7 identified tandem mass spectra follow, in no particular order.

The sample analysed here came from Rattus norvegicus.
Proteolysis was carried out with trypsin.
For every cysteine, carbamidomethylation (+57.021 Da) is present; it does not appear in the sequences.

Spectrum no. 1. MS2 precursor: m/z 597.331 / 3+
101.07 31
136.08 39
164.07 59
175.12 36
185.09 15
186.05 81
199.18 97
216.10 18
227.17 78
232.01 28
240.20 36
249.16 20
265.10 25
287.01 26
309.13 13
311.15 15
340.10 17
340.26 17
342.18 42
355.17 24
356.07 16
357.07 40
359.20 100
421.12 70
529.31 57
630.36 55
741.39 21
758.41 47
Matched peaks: y1 +R (175.12) | y3 +PS (359.20) | y5 +GI (529.31) | y6 +T (630.36) | y7 +Q (758.41) | b2 +LL (227.17) | b3 +I (340.26) | y3-NH3 (342.18) | y7-NH3 (741.39) | a2 (199.18) | int PS (185.09) | int NT (216.10) | imm Q (101.07) | imm Y (136.08)
Call: LLIYNTNSLQTGIPSR
P(correct): 0.90
Backbone bonds with an ion: 7 of 15; From protein: Ig-like domain-containing protein (ENSRNOG00000069193, A0A8I5ZN60); Position in protein: 66-81; Organism: Rattus norvegicus; Measured neutral mass: 1788.971 Da

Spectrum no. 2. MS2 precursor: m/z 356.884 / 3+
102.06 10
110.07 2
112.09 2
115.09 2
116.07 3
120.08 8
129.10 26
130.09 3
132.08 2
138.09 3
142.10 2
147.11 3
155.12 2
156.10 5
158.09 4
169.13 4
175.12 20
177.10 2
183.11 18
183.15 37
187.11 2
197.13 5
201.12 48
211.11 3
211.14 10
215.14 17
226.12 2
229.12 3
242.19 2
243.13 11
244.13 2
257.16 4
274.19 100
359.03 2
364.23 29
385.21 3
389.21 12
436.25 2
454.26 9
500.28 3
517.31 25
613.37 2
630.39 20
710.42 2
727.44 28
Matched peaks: y1 +R (175.12) | y2 +V (274.19) | y3 +D (389.21) | y4 +K (517.31) | y5 +L (630.39) | y6 +P (727.44) | y6^2 (364.23) | b2 +LE (243.13) | y1-NH3 (158.09) | y2-NH3 (257.16) | y4-NH3 (500.28) | y5-NH3 (613.37) | y6-NH3 (710.42) | a2 (215.14) | int VP-CO (169.13) | int PL-CO (183.15) | int VP (197.13) | int EV-CO (201.12) | int EV-H2O (211.11) | int PL (211.14) | int EV (229.12) | int LK (242.19) | int KD (244.13) | int PLKD (454.26) | imm E (102.06) | imm R-NH3 (112.09)
Call: LEVPLKDVR
P(correct): 0.99
Backbone bonds with an ion: 7 of 8; Measured neutral mass: 1067.630 Da

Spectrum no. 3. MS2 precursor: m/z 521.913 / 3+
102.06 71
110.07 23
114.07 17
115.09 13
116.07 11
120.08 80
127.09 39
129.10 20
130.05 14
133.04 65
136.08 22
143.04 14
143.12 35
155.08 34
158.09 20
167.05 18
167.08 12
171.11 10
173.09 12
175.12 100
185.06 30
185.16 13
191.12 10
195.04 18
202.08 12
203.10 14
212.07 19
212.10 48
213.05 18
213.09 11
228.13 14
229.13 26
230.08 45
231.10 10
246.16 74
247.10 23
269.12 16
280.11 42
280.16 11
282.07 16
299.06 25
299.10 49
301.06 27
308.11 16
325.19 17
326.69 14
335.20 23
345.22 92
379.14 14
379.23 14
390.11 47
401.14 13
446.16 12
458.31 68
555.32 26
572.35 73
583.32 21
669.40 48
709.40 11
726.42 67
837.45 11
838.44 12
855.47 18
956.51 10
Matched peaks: y1 +R (175.12) | y2 +A (246.16) | y3 +V (345.22) | y4 +L (458.31) | y5 +N (572.35) | y6 +P (669.40) | y6^2 (335.20) | y7 +G (726.42) | y8 +E (855.47) | y9 +T (956.51) | b2 +DN (230.08) | b3 +C (390.11) | y1-NH3 (158.09) | y2-NH3 (229.13) | y5-NH3 (555.32) | y6-NH3^2 (326.69) | y7-NH3 (709.40) | y8-H2O (837.45) | y8-NH3 (838.44) | b2-H2O (212.07) | b2-NH3 (213.05) | a2 (202.08) | int GP-CO (127.09) | int VA-CO (143.12) | int GP (155.08) | int VA (171.11) | int AT (173.09) | int TE-CO (203.10) | int PN (212.10) | int TE-H2O (213.09) | int NL (228.13) | int TE (231.10) | int GPN (269.12) | int CF-CO (280.11) | int CF (308.11) | int PNL (325.19) | int CFA (379.14) | imm E (102.06) | imm F (120.08) | imm C(cam) (133.04)
Call: DNCFATEGPNLVAR
P(correct): 0.99
Backbone bonds with an ion: 11 of 13; From protein: Albumin (Alb, P02770); Position in protein: 589-602; Organism: Rattus norvegicus; Measured neutral mass: 1562.717 Da

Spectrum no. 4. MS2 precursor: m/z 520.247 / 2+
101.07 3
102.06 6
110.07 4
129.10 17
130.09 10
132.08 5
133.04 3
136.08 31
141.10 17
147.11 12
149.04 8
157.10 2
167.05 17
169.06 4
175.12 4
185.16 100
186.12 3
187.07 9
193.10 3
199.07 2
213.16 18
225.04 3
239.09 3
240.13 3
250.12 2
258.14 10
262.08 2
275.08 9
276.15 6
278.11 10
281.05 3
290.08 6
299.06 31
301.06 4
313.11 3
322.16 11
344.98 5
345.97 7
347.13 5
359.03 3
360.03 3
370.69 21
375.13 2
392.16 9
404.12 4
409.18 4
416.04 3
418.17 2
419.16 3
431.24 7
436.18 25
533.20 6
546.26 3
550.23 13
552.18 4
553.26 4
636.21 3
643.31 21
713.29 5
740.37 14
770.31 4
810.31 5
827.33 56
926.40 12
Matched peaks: y1 +K (147.11) | y2 +E (276.15) | y3 +C (436.18) | y4 +N (550.23) | y5 +Y (713.29) | y6 +G (770.31) | y7 +G (827.33) | y8 +V (926.40) | b2 +IV (213.16) | y1-H2O (129.10) | y1-NH3 (130.09) | y2-H2O (258.14) | y3-H2O (418.17) | y3-NH3 (419.16) | y4-NH3 (533.20) | y7-NH3 (810.31) | a2 (185.16) | int VG (157.10) | int YN-CO (250.12) | int CE-CO (262.08) | int NC (275.08) | int YN (278.11) | int CE (290.08) | int GGYN (392.16) | int NCE (404.12) | imm E (102.06) | imm C(cam) (133.04) | imm Y (136.08)
Call: IVGGYNCEK
P(correct): 0.99
Backbone bonds with an ion: 8 of 8; From protein: tissue kallikrein (Klk1c4, A0A8I6GHE1); Position in protein: 41-49; Organism: Rattus norvegicus; Measured neutral mass: 1038.479 Da

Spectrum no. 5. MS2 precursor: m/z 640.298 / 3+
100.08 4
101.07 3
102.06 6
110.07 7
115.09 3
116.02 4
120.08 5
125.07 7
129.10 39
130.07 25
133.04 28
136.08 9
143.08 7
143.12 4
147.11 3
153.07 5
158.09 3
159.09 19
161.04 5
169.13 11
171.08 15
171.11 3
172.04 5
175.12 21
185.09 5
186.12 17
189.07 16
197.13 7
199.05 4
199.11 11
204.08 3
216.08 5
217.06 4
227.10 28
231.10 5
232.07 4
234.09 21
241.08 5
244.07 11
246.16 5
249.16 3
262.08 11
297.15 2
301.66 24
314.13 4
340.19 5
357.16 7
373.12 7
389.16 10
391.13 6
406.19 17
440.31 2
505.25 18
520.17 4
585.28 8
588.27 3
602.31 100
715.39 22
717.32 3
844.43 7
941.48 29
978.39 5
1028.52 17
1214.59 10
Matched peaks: y1 +R (175.12) | y2 +A (246.16) | y3 +C (406.19) | y4 +V (505.25) | y5 +P (602.31) | y5^2 (301.66) | y6 +L (715.39) | y7 +E (844.43) | y8 +P (941.48) | y9 +S (1028.52) | y10 +W (1214.59) | b2 +CT (262.08) | b3 +E (391.13) | b4 +E (520.17) | b8 (978.39) | y1-NH3 (158.09) | y3-NH3 (389.16) | y5-NH3 (585.28) | b2-H2O (244.07) | b3-H2O (373.12) | a1 (133.04) | a2 (234.09) | int PV-CO (169.13) | int SP (185.09) | int GK (186.12) | int PV (197.13) | int PE-CO (199.11) | int CA-CO (204.08) | int PE (227.10) | int TE (231.10) | int CA (232.07) | int SPE (314.13) | int PEL (340.19) | int PVC (357.16) | imm E (102.06) | imm W (159.09)
Call: CTEEGKWSPELPVCAR
P(correct): 0.99
Backbone bonds with an ion: 13 of 15; From protein: Beta-2-glycoprotein 1 (Apoh, P26644); Position in protein: 76-91; Organism: Rattus norvegicus; Measured neutral mass: 1917.872 Da

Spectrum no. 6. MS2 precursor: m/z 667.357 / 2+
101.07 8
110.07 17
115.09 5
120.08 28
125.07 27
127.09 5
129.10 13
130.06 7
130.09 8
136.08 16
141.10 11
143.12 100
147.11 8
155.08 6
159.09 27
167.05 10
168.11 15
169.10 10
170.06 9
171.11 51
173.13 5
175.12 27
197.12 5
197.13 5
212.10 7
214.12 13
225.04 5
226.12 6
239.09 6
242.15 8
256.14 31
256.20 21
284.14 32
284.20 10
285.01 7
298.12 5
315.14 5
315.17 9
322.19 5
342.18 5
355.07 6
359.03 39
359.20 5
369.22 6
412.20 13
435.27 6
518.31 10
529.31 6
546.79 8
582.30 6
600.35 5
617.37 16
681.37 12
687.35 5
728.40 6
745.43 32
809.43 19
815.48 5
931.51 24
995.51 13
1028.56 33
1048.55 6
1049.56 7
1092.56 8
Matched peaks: y1 +R (175.12) | y2 +F (322.19) | y3 +L (435.27) | y4 +M[Oxidation] (582.30) | y5 +V (681.37) | y6 +Q (809.43) | y7 +W (995.51) | y8 +P (1092.56) | y8^2 (546.79) | b2 +GI (171.11) | b3 +A (242.15) | y4-CH4SO (518.31) | y5-CH4SO (617.37) | y6-CH4SO (745.43) | y7-CH4SO (931.51) | y8-CH4SO (1028.56) | a2 (143.12) | int PWQ (412.20) | imm Q (101.07) | imm F (120.08) | imm W (159.09)
Call: GIAPWQVM[Oxidation]LFR
P(correct): 0.99
Backbone bonds with an ion: 9 of 10; From protein: Prothrombin (F2, P18292); Position in protein: 369-379; Organism: Rattus norvegicus; Measured neutral mass: 1332.699 Da

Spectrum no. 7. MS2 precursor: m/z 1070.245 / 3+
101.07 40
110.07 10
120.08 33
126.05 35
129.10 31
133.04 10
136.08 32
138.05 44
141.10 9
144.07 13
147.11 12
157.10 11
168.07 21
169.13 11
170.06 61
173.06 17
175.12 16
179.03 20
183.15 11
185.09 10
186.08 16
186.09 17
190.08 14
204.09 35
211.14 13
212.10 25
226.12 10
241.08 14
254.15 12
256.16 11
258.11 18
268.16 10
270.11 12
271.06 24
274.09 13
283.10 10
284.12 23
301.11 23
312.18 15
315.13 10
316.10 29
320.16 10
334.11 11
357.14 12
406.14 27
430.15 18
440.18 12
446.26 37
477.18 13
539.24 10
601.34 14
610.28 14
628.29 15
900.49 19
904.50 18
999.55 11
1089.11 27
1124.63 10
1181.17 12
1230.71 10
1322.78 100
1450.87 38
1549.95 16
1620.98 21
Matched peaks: y1 +R (175.12) | y6 (601.34) | y9 +GLE (900.49) | y10 +V (999.55) | y13 +PLL (1322.78) | y14 +K (1450.87) | y15 +V (1549.95) | y16 +A (1620.98) | y22^2 (1089.11) | y23^2 +A (1124.63) | y24^2 +L (1181.17) | y25^2 +V (1230.71) | b2 +DG (173.06) | b3 +Q (301.11) | b4 +E (430.15) | b3-H2O (283.10) | int GVV (256.16) | int EAG (258.11) | int PDG (270.11) | int APD (284.12) | int GQE (315.13) | int YGV (320.16) | int PDGS (357.14) | imm Q (101.07) | imm Y (136.08)
Call: DGQEYGVVLAPDGSTVAVKPLLVGLEAGLQGR
P(correct): 0.90
Backbone bonds with an ion: 15 of 31; Measured neutral mass: 3207.713 Da